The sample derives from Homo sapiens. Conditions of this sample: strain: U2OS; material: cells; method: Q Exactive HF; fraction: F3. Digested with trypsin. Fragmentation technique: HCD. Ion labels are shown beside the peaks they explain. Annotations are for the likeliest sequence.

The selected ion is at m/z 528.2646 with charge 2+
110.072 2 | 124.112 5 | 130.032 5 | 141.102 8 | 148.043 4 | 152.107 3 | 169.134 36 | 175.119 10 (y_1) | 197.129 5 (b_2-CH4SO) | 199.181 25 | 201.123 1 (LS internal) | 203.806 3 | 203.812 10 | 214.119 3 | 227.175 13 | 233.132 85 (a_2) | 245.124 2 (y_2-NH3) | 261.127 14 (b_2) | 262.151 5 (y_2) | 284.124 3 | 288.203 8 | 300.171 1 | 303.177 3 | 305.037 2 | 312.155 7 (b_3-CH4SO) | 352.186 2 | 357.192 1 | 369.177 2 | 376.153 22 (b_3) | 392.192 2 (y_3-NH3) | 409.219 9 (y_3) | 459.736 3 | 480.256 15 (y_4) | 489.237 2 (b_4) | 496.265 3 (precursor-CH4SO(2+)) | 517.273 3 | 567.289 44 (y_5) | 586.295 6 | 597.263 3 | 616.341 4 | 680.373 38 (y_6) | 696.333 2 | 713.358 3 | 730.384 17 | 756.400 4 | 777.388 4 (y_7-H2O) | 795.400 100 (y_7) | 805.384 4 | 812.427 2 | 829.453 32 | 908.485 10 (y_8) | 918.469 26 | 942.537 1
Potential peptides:
1. M(ox)IDLSAFSR: very strong
Elemental formula: C45H74N12O15S; Monoisotopic mass: 1054.5117 Da; Share of listed intensity explained: 60%; Bonds covered: 8 of 8; Source protein: Zinc finger protein 710 (ZNF710, Q8N1W2); Location: 158-166; Species: Homo sapiens; Measured neutral mass: 1054.515 Da; Stretches of unproven order: none
Likely also present: LIVNVNDLR (2+, m/z 528.31): b_2 227.18, y_2 288.20, y_4 517.27, y_5 616.34, y_6 730.38, y_7 829.45, y_8 942.54